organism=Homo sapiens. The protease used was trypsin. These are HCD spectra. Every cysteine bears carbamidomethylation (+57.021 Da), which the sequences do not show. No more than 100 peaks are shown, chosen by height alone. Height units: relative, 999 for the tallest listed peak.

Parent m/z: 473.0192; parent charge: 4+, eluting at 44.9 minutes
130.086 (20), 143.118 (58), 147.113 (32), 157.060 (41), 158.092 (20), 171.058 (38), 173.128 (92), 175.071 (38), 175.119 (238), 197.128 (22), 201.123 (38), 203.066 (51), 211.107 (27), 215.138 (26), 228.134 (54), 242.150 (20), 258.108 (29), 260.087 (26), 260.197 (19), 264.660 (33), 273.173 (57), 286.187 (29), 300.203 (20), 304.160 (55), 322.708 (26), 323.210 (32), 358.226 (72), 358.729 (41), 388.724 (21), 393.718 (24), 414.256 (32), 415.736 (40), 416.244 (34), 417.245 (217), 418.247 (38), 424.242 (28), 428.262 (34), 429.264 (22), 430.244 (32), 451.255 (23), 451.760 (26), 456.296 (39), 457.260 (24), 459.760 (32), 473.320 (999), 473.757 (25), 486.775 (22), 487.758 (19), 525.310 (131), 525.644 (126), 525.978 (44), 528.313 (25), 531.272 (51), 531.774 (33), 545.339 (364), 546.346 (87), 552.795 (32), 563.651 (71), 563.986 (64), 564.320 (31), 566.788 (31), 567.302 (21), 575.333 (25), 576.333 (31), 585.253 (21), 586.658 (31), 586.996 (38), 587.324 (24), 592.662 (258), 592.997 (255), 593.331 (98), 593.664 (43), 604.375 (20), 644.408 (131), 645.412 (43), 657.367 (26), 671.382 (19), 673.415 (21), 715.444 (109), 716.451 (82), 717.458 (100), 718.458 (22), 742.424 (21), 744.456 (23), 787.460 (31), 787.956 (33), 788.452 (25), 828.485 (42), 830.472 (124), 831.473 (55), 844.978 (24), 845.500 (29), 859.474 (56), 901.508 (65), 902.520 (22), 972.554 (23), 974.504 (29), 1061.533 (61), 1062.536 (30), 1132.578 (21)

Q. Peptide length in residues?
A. It has 17 residues.

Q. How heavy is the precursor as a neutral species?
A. The neutral mass is 1888.048 Da, from (m/z − 1.00728) × 4.

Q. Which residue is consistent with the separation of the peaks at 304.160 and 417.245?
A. Observed 113.085, residue mass 113.084, matched to leucine or isoleucine (L/I).

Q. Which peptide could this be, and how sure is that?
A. LSDGIRKFAADAVKLER (near certain)

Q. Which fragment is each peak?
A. 545.339 (y_4), 592.662 (y_16^3), 592.997 (y_16^3 iso1), 175.119 (y_1), 417.245 (y_3), 525.310 (y_14^3), 644.408 (y_5), 525.644 (y_14^3 iso1), 830.472 (y_7), 715.444 (y_6), 593.331 (y_16^3 iso2), 173.128 (a_2), 546.346 (y_4 iso1), 716.451 (y_6 iso1), 358.226 (y_6^2), 563.651 (y_15^3), 901.508 (y_8), 563.986 (y_15^3 iso1), 273.173 (y_4^2), 831.473 (y_7 iso1), 304.160 (y_2), 203.066 (int. SD), 525.978 (y_14^3 iso2), 645.412 (y_5 iso1), 593.664 (y_16^3 iso3), 358.729 (y_6^2 iso1), 415.736 (y_7^2), 418.247 (int. KFAA), 201.123 (b_2), 175.071 (int. SD-28), 264.660 (y_4-17^2), 787.956 (y_14^2 iso1), 787.460 (y_14^2), 564.320 (y_15^3 iso2), 258.108 (int. AAD), 322.708 (y_5^2), 451.760 (y_8^2 iso1), 260.087 (int. SDG), 528.313 (y_4-17), 788.452 (y_14^2 iso2), 844.978 (y_15^2), 451.255 (y_8^2), 972.554 (y_9), 486.775 (y_9^2), 158.092 (y_1-17)

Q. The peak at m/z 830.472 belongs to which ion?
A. The peak at m/z 830.472 belongs to y_7, i.e. the last 7 residues (DAVKLER), charge 1+.

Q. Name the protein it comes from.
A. Transaldolase (TALDO1, P37837), residues 308 to 324.

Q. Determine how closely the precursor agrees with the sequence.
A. Calculated m/z 473.0205 implies an error of -2.8 ppm.

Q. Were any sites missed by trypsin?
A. Yes: after R6, K7 and K14 (3 in all).